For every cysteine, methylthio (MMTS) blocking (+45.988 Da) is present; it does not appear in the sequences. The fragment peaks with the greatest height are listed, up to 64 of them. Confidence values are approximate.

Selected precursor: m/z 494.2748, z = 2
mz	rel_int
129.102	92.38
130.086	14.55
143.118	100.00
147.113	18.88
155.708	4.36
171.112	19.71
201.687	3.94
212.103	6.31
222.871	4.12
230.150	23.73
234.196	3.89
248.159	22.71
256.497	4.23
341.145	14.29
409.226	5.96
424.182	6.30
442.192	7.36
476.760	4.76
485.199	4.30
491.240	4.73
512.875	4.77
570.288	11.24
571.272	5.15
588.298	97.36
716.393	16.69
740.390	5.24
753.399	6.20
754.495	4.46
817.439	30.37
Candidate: GITKPNETK
Estimated confidence: very strong
Formula: C42H74N12O15 | Theoretical neutral mass: 986.5397 Da | Precursor mass error: -4.7 ppm | Share of listed intensity explained: 91% | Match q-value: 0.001
What each peak is:
mz,ion
129.102,y(1)-H2O
130.086,y(1)-NH3
143.118,a(2)
147.113,y(1)
171.112,b(2)
212.103,int(PN)
230.150,y(2)-H2O
248.159,y(2)
341.145,int(PNE)
409.226,y(7)(2+)
442.192,int(PNET)
491.240,y(4)
570.288,y(5)-H2O
571.272,y(5)-NH3
588.298,y(5)
716.393,y(6)
740.390,b(7)
817.439,y(7)

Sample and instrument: Biological source: Marchantia polymorpha. The digesting enzyme was trypsin. The measurements used Orbitrap Exploris 480 as the mass spectrometer and HCD for fragmentation.